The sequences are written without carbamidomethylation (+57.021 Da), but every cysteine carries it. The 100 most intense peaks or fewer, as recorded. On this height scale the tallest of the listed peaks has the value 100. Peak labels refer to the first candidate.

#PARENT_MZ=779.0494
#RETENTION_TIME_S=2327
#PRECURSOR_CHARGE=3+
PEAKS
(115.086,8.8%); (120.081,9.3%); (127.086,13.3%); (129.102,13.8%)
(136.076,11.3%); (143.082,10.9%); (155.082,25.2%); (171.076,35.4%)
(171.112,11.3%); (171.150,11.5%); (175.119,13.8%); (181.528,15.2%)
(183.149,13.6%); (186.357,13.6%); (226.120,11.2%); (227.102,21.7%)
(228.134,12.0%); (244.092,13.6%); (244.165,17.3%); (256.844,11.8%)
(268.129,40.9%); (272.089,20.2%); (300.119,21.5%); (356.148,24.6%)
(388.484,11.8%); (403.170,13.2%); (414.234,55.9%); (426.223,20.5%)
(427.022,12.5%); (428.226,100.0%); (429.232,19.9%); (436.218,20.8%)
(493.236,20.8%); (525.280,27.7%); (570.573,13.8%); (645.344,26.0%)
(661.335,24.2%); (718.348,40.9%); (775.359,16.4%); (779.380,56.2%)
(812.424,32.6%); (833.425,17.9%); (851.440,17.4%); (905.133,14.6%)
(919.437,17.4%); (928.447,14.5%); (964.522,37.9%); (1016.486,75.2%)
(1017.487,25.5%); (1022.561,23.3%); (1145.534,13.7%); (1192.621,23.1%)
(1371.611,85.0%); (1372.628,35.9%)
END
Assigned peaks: 175.119 y1, 919.437 y8, 1016.486 y9, 1145.534 y10, 1371.611 y12, 428.226 b4, 525.280 b5, 851.440 b8, 426.223 b8(2+), 964.522 b9, 120.081 b2-17(2+), 833.425 b8-18, 356.148 internal PEE, 429.232 b4+i, 1017.487 y9+i
Plausible peptides:
1. RVGDPPQTLPEEPMEVQGAER	fairly confident, 90%
Modifications: none
Formula: C98H159N29O35S
Monoisotopic mass: 2334.1274 Da
Precursor mass error: -0.4 ppm
Share of listed intensity explained: 38%
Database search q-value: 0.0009
Source protein: Large proline-rich protein BAG6 (Bag6, Q9Z1R2)
Precursor neutral mass: 2334.126 Da
Order not shown by the fragments: R1-D4, P6-T8, P10-E11, M14-E20

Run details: Sampled organism(s): Mus musculus. Conditions of this sample: material: liver extracellular matrix scaffold; genotype: wild type (Mfap2+/+ littermate); treatment: carbon tetrachloride (CCl4) injection; time: 8 weeks of CCl4; extract: decellularized insoluble matrix, in-solution digest. The digesting enzyme was trypsin. Recorded with HCD fragmentation (instrument: LTQ Orbitrap Elite).